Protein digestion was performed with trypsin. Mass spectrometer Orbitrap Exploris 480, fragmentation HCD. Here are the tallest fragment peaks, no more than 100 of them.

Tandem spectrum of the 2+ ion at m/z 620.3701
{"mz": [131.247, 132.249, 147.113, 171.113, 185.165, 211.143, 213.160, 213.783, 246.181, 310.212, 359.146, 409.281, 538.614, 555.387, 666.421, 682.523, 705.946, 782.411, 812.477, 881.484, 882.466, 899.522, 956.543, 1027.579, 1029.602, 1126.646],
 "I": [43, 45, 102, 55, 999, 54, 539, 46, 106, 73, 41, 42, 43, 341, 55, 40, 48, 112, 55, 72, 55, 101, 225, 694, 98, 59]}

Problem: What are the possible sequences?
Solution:
1) IVAGSQEPLVVK (99%)

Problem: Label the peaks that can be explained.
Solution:
mz,ion
147.113,y1
171.113,internal VA
185.165,a2
211.143,internal PL
213.160,b2
246.181,y2
310.212,internal PLV
409.281,internal PLVV
555.387,y5
666.421,y6-H2O
782.411,b8
899.522,y8
956.543,y9
1027.579,y10
1126.646,y11

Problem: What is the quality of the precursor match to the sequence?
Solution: Calculated m/z: 620.3690; error: +1.8 ppm.

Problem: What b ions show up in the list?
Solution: b2 and b8.